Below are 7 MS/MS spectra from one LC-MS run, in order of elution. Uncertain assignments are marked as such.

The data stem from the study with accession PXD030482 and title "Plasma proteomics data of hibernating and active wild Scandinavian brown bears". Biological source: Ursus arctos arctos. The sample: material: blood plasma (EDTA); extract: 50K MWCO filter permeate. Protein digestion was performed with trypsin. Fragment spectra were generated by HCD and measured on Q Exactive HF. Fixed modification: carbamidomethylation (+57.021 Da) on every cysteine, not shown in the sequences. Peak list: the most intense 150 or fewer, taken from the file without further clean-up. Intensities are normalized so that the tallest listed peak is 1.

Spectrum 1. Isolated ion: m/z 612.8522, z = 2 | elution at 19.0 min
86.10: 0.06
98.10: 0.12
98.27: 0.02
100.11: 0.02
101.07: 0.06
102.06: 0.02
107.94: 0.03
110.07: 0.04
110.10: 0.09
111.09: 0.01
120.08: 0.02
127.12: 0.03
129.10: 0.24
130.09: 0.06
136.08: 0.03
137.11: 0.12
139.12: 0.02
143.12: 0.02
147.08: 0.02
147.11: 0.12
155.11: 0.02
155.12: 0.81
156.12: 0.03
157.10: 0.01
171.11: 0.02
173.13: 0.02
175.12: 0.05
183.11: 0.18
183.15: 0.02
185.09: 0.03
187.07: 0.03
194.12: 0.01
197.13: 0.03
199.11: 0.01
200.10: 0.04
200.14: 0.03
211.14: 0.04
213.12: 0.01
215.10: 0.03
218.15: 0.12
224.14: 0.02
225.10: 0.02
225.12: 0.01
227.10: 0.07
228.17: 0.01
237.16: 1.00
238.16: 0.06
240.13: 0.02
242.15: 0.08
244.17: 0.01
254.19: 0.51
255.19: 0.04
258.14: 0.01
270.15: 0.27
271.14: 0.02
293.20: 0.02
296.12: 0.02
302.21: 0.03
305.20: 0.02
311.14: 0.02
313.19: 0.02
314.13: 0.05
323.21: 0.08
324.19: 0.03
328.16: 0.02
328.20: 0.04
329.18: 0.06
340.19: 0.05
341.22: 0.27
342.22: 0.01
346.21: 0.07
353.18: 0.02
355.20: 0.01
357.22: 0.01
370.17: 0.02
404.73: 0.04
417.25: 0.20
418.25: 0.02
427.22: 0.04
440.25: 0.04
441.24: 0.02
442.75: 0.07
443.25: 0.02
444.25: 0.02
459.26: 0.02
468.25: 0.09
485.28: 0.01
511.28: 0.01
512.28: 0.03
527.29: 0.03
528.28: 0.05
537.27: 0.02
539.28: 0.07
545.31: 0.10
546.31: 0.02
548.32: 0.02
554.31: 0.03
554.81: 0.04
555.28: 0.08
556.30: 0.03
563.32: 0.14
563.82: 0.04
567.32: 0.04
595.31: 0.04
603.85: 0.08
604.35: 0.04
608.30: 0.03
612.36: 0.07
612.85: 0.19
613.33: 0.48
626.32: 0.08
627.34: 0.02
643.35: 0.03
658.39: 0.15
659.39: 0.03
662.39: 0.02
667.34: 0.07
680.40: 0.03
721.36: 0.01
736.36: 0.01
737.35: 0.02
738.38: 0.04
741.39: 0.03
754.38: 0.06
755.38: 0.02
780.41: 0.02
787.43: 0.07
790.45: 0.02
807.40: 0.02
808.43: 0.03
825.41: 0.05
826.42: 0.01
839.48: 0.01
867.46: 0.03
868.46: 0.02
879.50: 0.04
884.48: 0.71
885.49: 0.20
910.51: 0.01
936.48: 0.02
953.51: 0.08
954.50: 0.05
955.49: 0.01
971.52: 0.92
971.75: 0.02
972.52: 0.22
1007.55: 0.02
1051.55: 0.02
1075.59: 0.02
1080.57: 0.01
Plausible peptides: {"[Delta:H(2)C(2)]-VKSPELQAQAK": "likely, 70%"}
Labelled peaks:
86.10	imm(L/I)
98.10	a1
101.07	imm(Q)
102.06	imm(E)
129.10	y1-H2O
130.09	y1-NH3
147.11	y1
157.10	internal SP-CO
185.09	internal SP
199.11	internal PE-CO
200.10	internal QA
200.14	y2-H2O
218.15	y2
227.10	internal PE
237.16	b2-NH3
238.16	b2-NH3 13C
242.15	internal LQ
254.19	b2
255.19	b2 13C
296.12	internal SPE-H2O
313.19	internal KSP
314.13	internal SPE
323.21	b3-H2O
324.19	b3-NH3
328.16	internal QAQ
328.20	y3-H2O
329.18	y3-NH3
340.19	internal PEL
341.22	b3
342.22	b3 13C
346.21	y3
404.73	b7++
417.25	y4
418.25	y4 13C
427.22	internal SPEL
440.25	b8++
441.24	internal LQAQ
442.75	y8++
443.25	y8++ 13C
468.25	internal PELQ
528.28	y5-NH3
539.28	internal PELQA
545.31	y5
546.31	y5 13C
567.32	b5
603.85	p-H2O++
604.35	p-H2O++ 13C
612.85	p++
658.39	y6
659.39	y6 13C
662.39	b6-H2O
667.34	internal PELQAQ
680.40	b6
787.43	y7
790.45	b7-H2O
867.46	y8-NH3
868.46	y8-NH3 13C
879.50	b8
884.48	y8
885.49	y8 13C
953.51	y9-H2O
971.52	y9
972.52	y9 13C
1007.55	b9

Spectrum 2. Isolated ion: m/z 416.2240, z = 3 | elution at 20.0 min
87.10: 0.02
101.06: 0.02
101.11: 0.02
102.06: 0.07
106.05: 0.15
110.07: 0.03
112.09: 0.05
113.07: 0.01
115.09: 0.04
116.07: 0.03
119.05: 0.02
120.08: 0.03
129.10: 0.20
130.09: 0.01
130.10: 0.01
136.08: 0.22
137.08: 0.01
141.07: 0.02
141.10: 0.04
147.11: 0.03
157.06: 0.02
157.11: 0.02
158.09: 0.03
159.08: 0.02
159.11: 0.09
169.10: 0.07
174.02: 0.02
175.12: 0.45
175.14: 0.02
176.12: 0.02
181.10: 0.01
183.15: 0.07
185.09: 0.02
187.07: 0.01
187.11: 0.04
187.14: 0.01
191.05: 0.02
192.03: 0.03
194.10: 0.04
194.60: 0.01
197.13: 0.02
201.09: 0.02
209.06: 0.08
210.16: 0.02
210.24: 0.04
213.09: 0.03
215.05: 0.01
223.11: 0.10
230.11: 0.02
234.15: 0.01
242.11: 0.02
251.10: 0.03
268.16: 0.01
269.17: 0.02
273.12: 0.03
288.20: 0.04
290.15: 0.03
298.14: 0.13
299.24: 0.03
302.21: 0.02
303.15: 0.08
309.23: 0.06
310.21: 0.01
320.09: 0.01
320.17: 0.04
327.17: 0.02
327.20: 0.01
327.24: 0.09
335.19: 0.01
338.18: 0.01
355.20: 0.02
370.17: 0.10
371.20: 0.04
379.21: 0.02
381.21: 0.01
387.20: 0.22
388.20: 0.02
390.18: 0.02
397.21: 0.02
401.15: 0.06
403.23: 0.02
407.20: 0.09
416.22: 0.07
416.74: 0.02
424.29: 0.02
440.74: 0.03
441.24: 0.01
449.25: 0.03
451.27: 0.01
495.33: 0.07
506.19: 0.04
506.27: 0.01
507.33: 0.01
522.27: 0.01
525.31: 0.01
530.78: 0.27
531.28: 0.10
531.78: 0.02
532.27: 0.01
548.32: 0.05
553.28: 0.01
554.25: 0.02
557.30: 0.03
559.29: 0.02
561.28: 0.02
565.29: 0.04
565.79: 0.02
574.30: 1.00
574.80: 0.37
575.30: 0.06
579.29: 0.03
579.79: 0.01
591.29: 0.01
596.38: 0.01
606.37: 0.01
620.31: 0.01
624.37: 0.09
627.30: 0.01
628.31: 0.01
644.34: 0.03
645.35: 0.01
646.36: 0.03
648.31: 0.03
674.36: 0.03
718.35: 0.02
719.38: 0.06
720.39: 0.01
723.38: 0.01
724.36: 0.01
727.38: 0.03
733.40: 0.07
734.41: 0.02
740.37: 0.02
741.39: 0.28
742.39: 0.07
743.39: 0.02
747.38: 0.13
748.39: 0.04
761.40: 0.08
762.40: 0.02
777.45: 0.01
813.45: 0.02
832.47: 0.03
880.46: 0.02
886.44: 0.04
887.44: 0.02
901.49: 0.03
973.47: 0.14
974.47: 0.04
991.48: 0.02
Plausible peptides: {"VSYRPSGIPDR": "likely, 75%"}
Labelled peaks:
112.09	imm(R-NH3)
136.08	imm(Y)
137.08	imm(Y) 13C
157.11	y1-H2O
158.09	y1-NH3
159.11	a2
169.10	b2-H2O
175.12	y1
176.12	y1 13C
185.09	internal PS
187.11	b2
194.10	y3++
194.60	y3++ 13C
213.09	internal PD
223.11	internal SY-CO
242.11	internal PSG
251.10	internal SY
268.16	internal GIP
273.12	y2-NH3
290.15	y2
320.17	internal YR
370.17	y3-NH3
371.20	y7++
387.20	y3
388.20	y3 13C
407.20	internal SYR
416.22	p+++
440.74	y8-NH3++
441.24	y8-NH3++ 13C
449.25	y8++
506.27	b4
522.27	y9-NH3++
530.78	y9++
531.28	y9++ 13C
531.78	y9++ 13C2
557.30	y5
565.29	y10-H2O++
565.79	y10-H2O++ 13C
574.30	y10++
574.80	y10++ 13C
575.30	y10++ 13C2
644.34	y6
719.38	a7
720.39	a7 13C
723.38	y7-H2O
724.36	y7-NH3
741.39	y7
742.39	y7 13C
747.38	b7
748.39	b7 13C
880.46	y8-NH3

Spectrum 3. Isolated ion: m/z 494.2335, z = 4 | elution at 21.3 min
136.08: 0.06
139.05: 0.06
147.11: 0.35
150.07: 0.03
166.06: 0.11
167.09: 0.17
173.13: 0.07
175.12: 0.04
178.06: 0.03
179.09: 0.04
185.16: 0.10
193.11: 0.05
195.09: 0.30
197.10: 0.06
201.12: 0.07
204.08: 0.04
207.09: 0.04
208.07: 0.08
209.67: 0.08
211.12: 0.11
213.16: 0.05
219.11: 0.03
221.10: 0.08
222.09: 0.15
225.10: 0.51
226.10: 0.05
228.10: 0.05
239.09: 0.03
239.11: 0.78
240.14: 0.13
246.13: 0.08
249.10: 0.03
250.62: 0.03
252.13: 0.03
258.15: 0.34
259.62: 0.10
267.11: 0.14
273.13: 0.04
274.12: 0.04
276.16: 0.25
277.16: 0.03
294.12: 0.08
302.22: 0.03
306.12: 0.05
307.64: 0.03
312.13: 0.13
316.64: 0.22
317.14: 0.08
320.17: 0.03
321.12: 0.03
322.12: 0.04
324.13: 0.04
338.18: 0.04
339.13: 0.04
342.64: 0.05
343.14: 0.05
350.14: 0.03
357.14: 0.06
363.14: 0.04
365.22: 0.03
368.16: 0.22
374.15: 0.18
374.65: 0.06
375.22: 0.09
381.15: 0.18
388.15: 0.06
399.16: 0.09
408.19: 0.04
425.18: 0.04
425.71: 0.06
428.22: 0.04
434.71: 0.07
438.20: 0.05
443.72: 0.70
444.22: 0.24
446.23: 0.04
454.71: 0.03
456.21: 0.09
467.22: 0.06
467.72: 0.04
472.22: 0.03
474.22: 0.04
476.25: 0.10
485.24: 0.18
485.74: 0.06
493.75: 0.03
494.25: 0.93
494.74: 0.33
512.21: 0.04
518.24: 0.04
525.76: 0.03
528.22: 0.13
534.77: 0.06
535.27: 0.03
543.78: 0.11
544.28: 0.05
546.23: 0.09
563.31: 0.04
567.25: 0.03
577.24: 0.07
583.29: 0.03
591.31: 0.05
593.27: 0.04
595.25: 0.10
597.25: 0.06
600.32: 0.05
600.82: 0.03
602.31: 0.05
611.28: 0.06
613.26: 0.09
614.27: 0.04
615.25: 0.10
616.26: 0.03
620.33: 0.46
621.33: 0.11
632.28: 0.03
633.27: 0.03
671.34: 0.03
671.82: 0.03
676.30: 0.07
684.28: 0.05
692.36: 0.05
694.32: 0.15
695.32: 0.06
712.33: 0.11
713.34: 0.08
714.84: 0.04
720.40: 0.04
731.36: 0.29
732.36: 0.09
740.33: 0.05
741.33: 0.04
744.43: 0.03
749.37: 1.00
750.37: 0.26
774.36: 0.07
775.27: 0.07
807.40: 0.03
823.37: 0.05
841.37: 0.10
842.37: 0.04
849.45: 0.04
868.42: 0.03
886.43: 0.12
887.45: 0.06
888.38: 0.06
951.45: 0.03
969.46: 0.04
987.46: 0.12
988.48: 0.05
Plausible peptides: {"SHSSFS[Dehydrated]CLVTHEGSTVEK": "likely, 75%", "SHSSFSCLVT[Dehydrated]HEGSTVEK": "unlikely, 5%", "SHSS[Dehydrated]FSCLVTHEGSTVEK": "unlikely, 5%"}
Labelled peaks for the leading candidate:
147.11	y1
173.13	internal VT-CO
185.16	internal LV-CO
197.10	a2
201.12	internal VT
207.09	b2-H2O
211.12	internal TH-CO
213.16	internal LV
221.10	internal TH-H2O
225.10	b2
226.10	b2 13C
239.11	internal TH
246.13	internal CL-CO
249.10	internal HE-H2O
258.15	y2-H2O
267.11	internal HE
274.12	internal CL
276.16	y2
277.16	y2 13C
294.12	b3-H2O
306.12	internal HEG-H2O
312.13	b3
320.17	internal VTH-H2O
324.13	internal HEG
338.18	internal VTH
343.14	internal S[Dehydrated]CL
350.14	internal THE-H2O
368.16	internal THE
375.22	y3
381.15	b4-H2O
388.15	b7++
399.16	b4
425.18	internal THEG
434.71	y8-H2O++
443.72	y8++
444.22	y8++ 13C
467.22	internal VTHE
485.24	y9-H2O++
485.74	y9-H2O++ 13C
528.22	b5-H2O
534.77	y10-H2O++
535.27	y10-H2O++ 13C
543.78	y10++
544.28	y10++ 13C
546.23	b5
563.31	y5
591.31	y11-H2O++
597.25	b6-H2O
600.32	y11++
600.82	y11++ 13C
602.31	y6-H2O
615.25	b6
616.26	b6 13C
620.33	y6
621.33	y6 13C
671.82	y12-NH3++
714.84	y13++
731.36	y7-H2O
732.36	y7-H2O 13C
749.37	y7
750.37	y7 13C
868.42	y8-H2O
886.43	y8
969.46	y9-H2O
987.46	y9

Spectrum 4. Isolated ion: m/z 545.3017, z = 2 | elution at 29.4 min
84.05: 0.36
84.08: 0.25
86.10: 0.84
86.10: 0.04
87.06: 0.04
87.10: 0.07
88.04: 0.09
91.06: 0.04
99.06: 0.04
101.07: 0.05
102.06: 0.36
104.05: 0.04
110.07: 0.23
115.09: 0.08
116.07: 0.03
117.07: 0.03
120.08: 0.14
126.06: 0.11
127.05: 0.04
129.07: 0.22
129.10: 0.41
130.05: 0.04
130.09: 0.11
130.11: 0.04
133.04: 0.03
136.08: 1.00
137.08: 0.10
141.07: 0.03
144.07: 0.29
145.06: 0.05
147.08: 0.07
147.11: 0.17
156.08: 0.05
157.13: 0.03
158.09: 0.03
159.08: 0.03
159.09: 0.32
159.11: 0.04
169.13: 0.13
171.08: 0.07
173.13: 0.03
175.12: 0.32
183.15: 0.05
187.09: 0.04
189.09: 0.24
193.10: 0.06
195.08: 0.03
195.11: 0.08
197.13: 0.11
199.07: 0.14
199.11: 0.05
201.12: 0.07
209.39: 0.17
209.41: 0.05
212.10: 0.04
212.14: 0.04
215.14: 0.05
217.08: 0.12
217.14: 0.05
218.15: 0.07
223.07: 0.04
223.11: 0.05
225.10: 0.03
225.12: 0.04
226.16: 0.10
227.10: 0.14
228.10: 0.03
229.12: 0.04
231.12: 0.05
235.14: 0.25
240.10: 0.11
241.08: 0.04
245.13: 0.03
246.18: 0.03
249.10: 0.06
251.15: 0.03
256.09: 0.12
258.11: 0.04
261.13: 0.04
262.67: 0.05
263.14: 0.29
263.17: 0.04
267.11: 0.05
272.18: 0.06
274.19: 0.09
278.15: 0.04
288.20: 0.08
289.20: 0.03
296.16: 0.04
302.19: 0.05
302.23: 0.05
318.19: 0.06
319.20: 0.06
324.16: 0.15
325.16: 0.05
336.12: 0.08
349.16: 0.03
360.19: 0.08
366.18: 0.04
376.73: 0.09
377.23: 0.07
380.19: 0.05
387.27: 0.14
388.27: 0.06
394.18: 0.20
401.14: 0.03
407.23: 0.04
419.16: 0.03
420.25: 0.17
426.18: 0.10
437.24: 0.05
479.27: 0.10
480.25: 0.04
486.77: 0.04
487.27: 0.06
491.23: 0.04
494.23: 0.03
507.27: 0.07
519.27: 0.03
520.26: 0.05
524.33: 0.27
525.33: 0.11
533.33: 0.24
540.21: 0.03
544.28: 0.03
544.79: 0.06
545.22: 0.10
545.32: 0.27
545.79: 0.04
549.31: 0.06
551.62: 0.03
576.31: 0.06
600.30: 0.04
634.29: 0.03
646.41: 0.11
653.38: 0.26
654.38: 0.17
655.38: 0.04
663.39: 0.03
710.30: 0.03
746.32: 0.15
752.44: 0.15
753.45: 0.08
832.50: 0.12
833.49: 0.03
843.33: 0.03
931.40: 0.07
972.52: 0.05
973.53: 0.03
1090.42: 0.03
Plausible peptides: {"EQWLLTTAK": "confident, 98%"}
Elemental formula: C50H80N12O15
Calculated monoisotopic mass: 1088.5866 Da
Order taken from the database: E1-Q2
Labelled peaks:
84.05	imm(E-H2O)
84.08	imm(K-NH3)
86.10	imm(L/I)
87.10	imm(L/I) 13C
101.07	imm(Q)
102.06	a1
129.10	y1-H2O
130.09	y1-NH3
130.11	y1-H2O 13C
147.11	y1
159.09	imm(W)
201.12	y2-NH3
218.15	y2
240.10	b2-H2O
241.08	b2-NH3
258.11	b2
319.20	y3
420.25	y4
426.18	b3-H2O
533.33	y5
646.41	y6
832.50	y7
833.49	y7 13C

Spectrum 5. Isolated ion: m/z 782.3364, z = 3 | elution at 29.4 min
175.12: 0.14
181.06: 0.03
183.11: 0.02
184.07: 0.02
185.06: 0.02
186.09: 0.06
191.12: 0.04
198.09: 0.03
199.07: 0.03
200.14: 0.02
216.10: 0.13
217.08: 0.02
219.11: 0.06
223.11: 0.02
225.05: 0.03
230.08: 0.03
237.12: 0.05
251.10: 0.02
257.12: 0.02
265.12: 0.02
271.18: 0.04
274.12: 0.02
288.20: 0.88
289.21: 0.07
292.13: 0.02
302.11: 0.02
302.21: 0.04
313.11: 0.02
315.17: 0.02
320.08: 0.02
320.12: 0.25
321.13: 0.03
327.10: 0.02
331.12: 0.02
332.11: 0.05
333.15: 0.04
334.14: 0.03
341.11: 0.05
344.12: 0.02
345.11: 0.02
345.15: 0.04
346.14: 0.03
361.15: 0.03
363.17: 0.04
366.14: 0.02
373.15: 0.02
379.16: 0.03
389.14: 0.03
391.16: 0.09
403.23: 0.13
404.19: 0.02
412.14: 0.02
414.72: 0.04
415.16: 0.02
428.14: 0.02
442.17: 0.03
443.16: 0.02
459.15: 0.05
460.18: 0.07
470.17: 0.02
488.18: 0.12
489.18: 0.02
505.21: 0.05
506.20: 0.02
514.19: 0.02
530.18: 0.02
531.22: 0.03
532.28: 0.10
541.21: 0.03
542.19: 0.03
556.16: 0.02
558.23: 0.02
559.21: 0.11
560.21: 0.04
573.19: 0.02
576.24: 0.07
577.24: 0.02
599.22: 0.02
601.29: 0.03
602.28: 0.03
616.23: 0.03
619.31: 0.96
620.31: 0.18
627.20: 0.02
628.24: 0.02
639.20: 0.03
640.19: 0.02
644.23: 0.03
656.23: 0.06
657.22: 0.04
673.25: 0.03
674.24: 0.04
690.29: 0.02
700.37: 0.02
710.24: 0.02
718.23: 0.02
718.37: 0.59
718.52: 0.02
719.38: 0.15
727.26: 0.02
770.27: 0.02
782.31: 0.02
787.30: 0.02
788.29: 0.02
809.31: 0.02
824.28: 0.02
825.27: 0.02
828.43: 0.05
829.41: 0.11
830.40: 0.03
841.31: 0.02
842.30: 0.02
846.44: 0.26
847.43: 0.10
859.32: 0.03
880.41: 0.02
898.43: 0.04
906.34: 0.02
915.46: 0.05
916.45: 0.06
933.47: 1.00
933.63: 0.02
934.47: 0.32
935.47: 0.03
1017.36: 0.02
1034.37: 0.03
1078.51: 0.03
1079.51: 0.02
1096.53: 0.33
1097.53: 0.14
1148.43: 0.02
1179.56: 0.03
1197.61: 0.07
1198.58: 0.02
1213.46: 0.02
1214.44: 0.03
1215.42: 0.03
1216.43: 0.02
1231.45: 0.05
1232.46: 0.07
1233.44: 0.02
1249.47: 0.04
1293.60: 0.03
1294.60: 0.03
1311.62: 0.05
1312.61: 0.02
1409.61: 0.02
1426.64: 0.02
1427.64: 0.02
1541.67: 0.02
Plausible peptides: {"GDFANANNN[Deamidated]DNTYSQVSEDLR": "possible, 60%", "GDFANANN[Deamidated]NDNTYSQVSEDLR": "unlikely, 25%", "GDFANAN[Deamidated]NNDNTYSQVSEDLR": "unlikely, 10%"}
Labelled peaks for the leading candidate:
175.12	y1
186.09	internal AN
191.12	internal FA-CO
198.09	internal NT-H2O
199.07	internal SE-H2O
216.10	internal NT
217.08	internal SE
219.11	internal FA
223.11	internal YS-CO
230.08	internal NN[Deamidated]
237.12	internal TY-CO
251.10	internal YS
257.12	internal ANA
265.12	internal TY
271.18	y2-NH3
288.20	y2
289.21	y2 13C
292.13	a3
302.11	b3-H2O
313.11	internal DNT-H2O
315.17	internal SQV
320.12	b3
321.13	b3 13C
331.12	internal DNT
332.11	internal SED
333.15	internal FAN
334.14	internal DFA
344.12	internal NNN[Deamidated]
345.11	internal NN[Deamidated]D
361.15	internal NTY-H2O
363.17	a4
373.15	b4-H2O
379.16	internal NTY
391.16	b4
403.23	y3
404.19	internal FANA
414.72	y7-H2O++
415.16	internal ANNN[Deamidated]
459.15	internal NNN[Deamidated]D
488.18	b5-NH3
489.18	b5-NH3 13C
505.21	b5
532.28	y4
558.23	b6-H2O
559.21	b6-NH3
576.24	b6
577.24	b6 13C
601.29	y5-H2O
602.28	y5-NH3
619.31	y5
620.31	y5 13C
673.25	b7-NH3
690.29	b7
718.37	y6
719.38	y6 13C
787.30	b8-NH3
829.41	y7-NH3
846.44	y7
847.43	y7 13C
915.46	y8-H2O
916.45	y8-NH3
933.47	y8
934.47	y8 13C
935.47	y8 13C2
1017.36	b10-NH3
1034.37	b10
1078.51	y9-H2O
1079.51	y9-H2O 13C
1096.53	y9
1097.53	y9 13C
1148.43	b11
1179.56	y10-H2O
1231.45	b12-H2O
1232.46	b12-NH3
1249.47	b12
1293.60	y11-H2O
1294.60	y11-NH3
1311.62	y11
1426.64	y12
1427.64	y12 13C
1541.67	y13

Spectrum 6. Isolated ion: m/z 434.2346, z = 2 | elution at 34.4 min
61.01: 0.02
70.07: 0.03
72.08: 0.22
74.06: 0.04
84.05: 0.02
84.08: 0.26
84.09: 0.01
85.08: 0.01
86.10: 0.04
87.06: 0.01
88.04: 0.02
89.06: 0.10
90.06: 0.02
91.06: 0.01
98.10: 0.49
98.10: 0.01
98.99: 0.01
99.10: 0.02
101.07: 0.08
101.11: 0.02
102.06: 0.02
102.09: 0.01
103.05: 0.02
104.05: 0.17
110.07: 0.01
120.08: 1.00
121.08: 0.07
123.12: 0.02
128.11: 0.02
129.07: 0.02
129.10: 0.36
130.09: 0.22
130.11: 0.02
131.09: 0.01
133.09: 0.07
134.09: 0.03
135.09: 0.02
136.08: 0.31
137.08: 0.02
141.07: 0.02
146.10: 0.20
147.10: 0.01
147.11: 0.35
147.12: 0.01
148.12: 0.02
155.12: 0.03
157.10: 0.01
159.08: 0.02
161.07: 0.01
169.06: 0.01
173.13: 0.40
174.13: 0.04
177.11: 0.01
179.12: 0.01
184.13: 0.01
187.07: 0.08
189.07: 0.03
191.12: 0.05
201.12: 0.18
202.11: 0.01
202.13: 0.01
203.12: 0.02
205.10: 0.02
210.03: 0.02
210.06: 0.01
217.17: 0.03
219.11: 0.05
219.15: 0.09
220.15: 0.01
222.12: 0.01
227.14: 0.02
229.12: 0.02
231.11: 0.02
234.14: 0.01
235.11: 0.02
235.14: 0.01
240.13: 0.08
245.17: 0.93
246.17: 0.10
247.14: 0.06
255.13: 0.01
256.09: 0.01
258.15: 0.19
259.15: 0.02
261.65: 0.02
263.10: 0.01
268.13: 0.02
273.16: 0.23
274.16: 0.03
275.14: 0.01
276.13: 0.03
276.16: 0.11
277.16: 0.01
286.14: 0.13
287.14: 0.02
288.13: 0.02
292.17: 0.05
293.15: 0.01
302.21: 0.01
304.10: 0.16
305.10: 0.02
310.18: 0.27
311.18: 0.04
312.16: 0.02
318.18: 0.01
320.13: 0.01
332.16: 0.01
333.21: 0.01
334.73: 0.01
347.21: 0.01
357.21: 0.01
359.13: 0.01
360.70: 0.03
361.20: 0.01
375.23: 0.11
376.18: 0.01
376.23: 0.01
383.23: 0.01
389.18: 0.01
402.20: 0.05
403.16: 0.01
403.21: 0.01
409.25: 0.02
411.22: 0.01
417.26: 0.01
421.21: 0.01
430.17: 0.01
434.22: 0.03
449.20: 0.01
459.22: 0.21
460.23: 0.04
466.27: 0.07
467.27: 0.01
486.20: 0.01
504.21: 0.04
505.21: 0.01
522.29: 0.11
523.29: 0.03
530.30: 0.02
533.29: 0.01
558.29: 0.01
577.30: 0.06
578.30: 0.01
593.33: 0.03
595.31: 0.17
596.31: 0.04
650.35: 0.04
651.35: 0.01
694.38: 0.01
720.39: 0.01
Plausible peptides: {"[Delta:H(2)C(2)]-FVEGVYK": "probable, 90%"}
Calculated monoisotopic mass: 866.4538 Da
Order taken from the database: none
Labelled peaks:
72.08	imm(V)
84.05	imm(E-H2O)
84.08	imm(K-NH3)
85.08	imm(K-NH3) 13C
101.11	imm(K)
102.06	imm(E)
120.08	imm(F)
121.08	imm(F) 13C
129.10	y1-H2O
130.09	y1-NH3
130.11	y1-H2O 13C
131.09	y1-NH3 13C
136.08	imm(Y)
137.08	imm(Y) 13C
146.10	a1
147.10	a1 13C
147.11	y1
148.12	y1 13C
157.10	internal GV
159.08	internal EG-CO
169.06	internal EG-H2O
187.07	internal EG
201.12	internal VE-CO
202.13	internal VE-CO 13C
229.12	internal VE
245.17	a2
246.17	a2 13C
268.13	internal VEG-H2O
273.16	b2
274.16	b2 13C
286.14	internal VEG
287.14	internal VEG 13C
292.17	y2-H2O
310.18	y2
311.18	y2 13C
402.20	b3
403.21	b3 13C
409.25	y3
459.22	b4
460.23	b4 13C
466.27	y4
467.27	y4 13C
530.30	a5
558.29	b5
577.30	y5-H2O
578.30	y5-H2O 13C
595.31	y5
596.31	y5 13C
694.38	y6

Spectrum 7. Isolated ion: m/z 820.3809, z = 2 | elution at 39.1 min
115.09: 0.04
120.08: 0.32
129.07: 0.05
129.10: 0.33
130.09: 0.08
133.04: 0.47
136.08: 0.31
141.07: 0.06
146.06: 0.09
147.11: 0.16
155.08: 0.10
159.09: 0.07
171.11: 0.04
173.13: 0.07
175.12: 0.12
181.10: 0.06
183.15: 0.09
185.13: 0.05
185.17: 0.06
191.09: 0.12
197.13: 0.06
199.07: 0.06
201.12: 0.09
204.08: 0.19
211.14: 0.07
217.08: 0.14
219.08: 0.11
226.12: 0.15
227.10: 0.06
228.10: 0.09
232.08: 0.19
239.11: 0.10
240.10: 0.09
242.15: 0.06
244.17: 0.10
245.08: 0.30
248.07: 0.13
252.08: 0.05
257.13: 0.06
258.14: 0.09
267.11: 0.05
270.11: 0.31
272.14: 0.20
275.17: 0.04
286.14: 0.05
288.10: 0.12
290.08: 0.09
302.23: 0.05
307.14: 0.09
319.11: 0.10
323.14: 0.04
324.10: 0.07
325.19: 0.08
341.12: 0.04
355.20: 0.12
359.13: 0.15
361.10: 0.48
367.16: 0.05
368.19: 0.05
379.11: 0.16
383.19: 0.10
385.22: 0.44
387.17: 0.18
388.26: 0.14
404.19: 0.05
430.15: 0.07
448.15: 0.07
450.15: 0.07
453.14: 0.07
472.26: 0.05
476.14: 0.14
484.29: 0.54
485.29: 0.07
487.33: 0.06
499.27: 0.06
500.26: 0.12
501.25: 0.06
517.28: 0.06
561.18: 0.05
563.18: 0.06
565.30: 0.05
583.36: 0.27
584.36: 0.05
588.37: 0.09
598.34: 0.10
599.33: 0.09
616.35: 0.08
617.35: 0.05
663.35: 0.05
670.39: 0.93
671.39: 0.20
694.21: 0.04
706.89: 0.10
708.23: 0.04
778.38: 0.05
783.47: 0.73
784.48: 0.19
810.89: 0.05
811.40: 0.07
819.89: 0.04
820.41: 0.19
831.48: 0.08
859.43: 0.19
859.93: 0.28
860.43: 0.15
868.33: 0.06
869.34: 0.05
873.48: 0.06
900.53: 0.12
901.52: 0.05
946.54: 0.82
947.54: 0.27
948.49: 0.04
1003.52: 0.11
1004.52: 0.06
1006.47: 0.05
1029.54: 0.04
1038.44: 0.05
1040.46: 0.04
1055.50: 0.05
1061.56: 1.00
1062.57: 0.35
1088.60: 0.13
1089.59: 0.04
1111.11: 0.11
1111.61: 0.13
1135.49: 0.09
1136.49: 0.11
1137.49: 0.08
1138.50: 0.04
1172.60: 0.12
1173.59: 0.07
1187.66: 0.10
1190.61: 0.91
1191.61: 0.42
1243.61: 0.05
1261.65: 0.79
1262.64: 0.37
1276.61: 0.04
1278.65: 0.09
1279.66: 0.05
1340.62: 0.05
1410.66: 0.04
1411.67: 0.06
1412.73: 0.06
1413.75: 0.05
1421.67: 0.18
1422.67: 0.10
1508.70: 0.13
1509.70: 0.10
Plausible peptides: {"MSCAEDYLSVVLN[Ammonia-loss]R": "likely, 75%"}
Labelled peaks:
133.04	imm(C(cam))
136.08	imm(Y)
173.13	internal LS-CO
175.12	y1
191.09	a2
201.12	internal LS
204.08	internal CA-CO
217.08	internal ED-CO
219.08	b2
232.08	internal CA
245.08	internal ED
248.07	internal SC
272.14	y2
319.11	internal SCA
361.10	b3-H2O
368.19	y3-NH3
379.11	b3
385.22	y3
448.15	internal SCAE
450.15	b4
476.14	internal CAED
484.29	y4
485.29	y4 13C
561.18	b5-H2O
583.36	y5
584.36	y5 13C
670.39	y6
671.39	y6 13C
694.21	b6
783.47	y7
784.48	y7 13C
946.54	y8
947.54	y8 13C
1061.56	y9
1062.57	y9 13C
1172.60	y10-H2O
1173.59	y10-NH3
1190.61	y10
1191.61	y10 13C
1261.65	y11
1262.64	y11 13C
1421.67	y12
1422.67	y12 13C
1508.70	y13
1509.70	y13 13C